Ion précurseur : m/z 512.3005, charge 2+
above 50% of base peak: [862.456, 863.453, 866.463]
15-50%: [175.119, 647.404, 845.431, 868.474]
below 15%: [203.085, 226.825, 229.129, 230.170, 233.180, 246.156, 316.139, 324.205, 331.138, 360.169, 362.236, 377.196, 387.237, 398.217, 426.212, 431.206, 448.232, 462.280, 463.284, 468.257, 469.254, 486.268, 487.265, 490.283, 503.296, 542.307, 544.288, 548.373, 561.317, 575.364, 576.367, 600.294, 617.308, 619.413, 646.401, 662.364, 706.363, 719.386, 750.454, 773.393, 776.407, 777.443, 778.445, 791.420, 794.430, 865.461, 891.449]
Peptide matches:
* (tmtpro)-GTLAMAR - possible, 50%
* (tmtpro)-GTIAMAR - possible, 50%
Mass alone cannot separate the I and L versions.
Measured neutral mass: 1022.586 Da
Interpreted peaks, taking the likeliest candidate:
175.119  y1
229.129  y2-17
246.156  y2
360.169  y3-17
362.236  b1
377.196  y3
431.206  y4-17
448.232  y4
463.284  b2
503.296  precursor-18(2+)
544.288  y5-17
548.373  a3
561.317  y5
576.367  b3
619.413  a4
647.404  b4
662.364  y6
750.454  a5
778.445  b5

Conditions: Peptides were generated by digestion with trypsin. The peptides were measured on Orbitrap Fusion Lumos.